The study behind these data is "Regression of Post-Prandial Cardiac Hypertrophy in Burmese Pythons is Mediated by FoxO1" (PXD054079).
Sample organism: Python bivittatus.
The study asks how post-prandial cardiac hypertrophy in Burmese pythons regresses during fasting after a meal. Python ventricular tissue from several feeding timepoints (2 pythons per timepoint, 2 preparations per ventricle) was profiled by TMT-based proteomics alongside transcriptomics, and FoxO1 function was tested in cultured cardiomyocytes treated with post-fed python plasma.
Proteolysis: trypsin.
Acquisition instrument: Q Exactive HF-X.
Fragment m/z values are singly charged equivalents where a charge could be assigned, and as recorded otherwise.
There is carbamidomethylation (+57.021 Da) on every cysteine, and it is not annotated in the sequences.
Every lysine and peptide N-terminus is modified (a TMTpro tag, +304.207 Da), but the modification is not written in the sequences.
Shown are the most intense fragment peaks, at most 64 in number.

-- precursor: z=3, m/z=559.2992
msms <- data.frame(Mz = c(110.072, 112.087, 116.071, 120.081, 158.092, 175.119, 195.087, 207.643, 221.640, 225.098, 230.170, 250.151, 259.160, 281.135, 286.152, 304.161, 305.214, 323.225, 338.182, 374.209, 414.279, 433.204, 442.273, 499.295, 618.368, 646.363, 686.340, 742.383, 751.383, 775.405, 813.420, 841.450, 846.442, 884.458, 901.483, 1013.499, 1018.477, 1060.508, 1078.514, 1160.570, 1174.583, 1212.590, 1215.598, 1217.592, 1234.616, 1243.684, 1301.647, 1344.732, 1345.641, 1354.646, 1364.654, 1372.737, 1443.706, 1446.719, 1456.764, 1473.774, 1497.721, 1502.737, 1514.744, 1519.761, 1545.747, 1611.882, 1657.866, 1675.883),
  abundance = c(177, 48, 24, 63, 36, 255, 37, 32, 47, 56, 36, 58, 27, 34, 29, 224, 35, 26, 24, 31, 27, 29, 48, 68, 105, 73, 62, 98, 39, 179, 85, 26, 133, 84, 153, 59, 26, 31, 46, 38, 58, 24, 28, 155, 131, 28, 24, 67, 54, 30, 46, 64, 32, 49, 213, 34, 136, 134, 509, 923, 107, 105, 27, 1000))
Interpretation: HGFEAAGLREER [0.99]
Molecular formula: C66[13C]7H115N21[15N]2O22
Calculated mass: 1674.8763 Da
Error: -0.3 ppm
Explained intensity: 54%
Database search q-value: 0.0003
From protein: Myosin-10-like isoform X1 (LOC103062396, A0A9F5IRA6)
Organism: Python bivittatus
Precursor neutral mass: 1674.876 Da
Peak assignments:
m/z 1675.883: p
m/z 175.119: y1
m/z 304.161: y2
m/z 775.405: b4
m/z 110.072: imm H
m/z 1217.592: y11-17
m/z 901.483: y8
m/z 846.442: b5
m/z 1234.616: y11
m/z 618.368: a3
m/z 742.383: y6-17
m/z 813.420: y7-17
m/z 884.458: y8-17
m/z 646.363: b3
m/z 499.295: b2
m/z 1344.732: a10
m/z 1372.737: b10
m/z 120.081: imm F
m/z 1013.499: y9-17
m/z 250.151: b2^2
m/z 112.087: imm R-17
m/z 442.273: b1
m/z 221.640: b1^2
m/z 751.383: b11^2
m/z 1160.570: y10-17
m/z 158.092: y1-17
m/z 305.214: whole tag
m/z 286.152: y2-18
m/z 433.204: y3
m/z 1243.684: b9
m/z 414.279: a1